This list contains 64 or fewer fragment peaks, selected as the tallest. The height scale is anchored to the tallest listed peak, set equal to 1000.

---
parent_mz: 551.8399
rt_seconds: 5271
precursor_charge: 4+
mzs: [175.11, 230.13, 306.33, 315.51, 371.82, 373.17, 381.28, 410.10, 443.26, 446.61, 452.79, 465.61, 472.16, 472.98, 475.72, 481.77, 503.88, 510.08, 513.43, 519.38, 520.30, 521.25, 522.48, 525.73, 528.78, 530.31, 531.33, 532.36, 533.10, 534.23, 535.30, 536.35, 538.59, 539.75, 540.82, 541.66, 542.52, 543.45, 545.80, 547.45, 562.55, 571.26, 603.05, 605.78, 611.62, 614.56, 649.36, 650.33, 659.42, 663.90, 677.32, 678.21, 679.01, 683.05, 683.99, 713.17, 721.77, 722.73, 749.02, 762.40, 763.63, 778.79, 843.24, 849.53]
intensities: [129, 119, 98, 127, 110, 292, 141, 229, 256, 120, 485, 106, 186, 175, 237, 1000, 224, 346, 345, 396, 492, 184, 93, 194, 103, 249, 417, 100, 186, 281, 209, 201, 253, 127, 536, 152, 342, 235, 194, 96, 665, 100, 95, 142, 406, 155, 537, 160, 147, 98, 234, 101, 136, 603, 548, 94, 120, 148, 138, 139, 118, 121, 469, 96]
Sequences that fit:
* [TMT6plex]-K[TMT6plex]K[TMT6plex]PVSQSLEFPTR [0.99]
Modified residues: a TMT 6/10/11-plex tag on the N-terminus, a TMT 6/10/11-plex tag on K1 and a TMT 6/10/11-plex tag on K2
Elemental formula: C92[13C]12H173N22[15N]3O26
Theoretical neutral mass: 2203.3297 Da
Precursor error: +0.3 ppm
Share of listed intensity explained: 39%
Backbone bonds with an ion: 8 of 12
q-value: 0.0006
Protein: Zinc finger protein 292 (ZNF292, O60281)
Taxon: Homo sapiens
Observed mass: 2203.330 Da
Order taken from the database: K1-V4, P11-T12
Annotation: 175.11 is y1 | 373.17 is y3 | 452.79 is b6^3 | 481.77 is b7^3 | 519.38 is b8^3 | 520.30 is y4 | 521.25 is y4 iso1 | 533.10 is y9^2 | 547.45 is p-18^4 | 562.55 is b9^3 | 611.62 is b10^3 | 614.56 is b5^2 | 649.36 is y5 | 650.33 is y5 iso1 | 762.40 is y6 | 778.79 is b8^2 | 843.24 is b9^2 | 849.53 is y7

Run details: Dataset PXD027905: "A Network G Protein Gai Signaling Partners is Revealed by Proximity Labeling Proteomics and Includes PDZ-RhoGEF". The origin of the sample is Homo sapiens. Reduction with DTT, chloroacetamide alkylation, trypsin digestion, C18 desalting, TMT10plex labeling, pooled, high-pH reversed-phase fractionation into 8 fractions; nano-LC C18 50 cm, Orbitrap Fusion, multinotch SPS-MS3 quantitation. Proteins were subjected to digestion with trypsin. The fragmentation method was CID, and the measurements were made on Orbitrap Fusion. Expect fragment mass errors of up to 0.5 m/z.